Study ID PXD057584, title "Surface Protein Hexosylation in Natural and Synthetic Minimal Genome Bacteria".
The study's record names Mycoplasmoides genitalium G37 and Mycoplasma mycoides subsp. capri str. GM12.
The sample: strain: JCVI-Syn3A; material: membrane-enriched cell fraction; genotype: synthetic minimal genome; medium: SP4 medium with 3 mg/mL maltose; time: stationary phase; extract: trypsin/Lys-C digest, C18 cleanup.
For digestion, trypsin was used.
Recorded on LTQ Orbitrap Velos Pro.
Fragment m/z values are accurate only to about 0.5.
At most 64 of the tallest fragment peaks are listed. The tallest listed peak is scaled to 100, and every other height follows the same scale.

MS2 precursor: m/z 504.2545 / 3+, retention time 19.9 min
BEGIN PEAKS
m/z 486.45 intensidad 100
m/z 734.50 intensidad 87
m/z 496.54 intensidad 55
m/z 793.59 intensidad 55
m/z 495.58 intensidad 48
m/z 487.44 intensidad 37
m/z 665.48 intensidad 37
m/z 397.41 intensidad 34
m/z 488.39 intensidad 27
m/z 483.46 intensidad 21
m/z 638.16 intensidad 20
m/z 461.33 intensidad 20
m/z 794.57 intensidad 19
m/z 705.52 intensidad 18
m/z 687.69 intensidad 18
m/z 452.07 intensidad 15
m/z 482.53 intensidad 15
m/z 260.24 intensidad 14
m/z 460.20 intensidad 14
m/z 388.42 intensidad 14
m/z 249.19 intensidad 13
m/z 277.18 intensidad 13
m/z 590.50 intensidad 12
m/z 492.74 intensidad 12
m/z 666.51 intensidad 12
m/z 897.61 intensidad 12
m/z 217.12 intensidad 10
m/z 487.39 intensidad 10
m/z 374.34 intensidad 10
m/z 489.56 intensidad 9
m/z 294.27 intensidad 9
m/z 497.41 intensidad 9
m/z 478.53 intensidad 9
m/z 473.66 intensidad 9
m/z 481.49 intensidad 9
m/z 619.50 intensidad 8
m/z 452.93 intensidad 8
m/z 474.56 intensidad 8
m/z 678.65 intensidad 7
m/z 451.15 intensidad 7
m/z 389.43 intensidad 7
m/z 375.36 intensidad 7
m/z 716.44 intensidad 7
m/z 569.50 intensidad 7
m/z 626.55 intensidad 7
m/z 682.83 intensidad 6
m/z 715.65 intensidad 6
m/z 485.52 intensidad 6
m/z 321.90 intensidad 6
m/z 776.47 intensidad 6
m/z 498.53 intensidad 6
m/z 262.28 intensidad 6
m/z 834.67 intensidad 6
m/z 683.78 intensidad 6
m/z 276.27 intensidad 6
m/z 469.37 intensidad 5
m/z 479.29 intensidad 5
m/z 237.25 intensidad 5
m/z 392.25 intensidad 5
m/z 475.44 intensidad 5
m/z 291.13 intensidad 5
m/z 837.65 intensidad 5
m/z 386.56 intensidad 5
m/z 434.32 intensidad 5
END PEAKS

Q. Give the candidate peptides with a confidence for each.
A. HVKPTNEDSEGGIK
Probability: 99%

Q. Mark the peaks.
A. [(260.24, "y2"), (374.34, "y4"), (590.50, "y6"), (705.52, "y7"), (834.67, "y8"), (638.16, "y12^2"), (687.69, "y13^2"), (237.25, "b2"), (461.33, "b8^2"), (569.50, "b10^2"), (626.55, "b12^2")]

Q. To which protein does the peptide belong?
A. Large ribosomal subunit protein uL24 (rplX, Q6MSN6, Mycoplasma mycoides), residues 46 to 59.

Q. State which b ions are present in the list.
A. b2, b8, b10 and b12.

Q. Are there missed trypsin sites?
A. No.

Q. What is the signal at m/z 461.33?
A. Identity of m/z 461.33: b8^2 - the first 8 residues (HVKPTNED), charge 2+.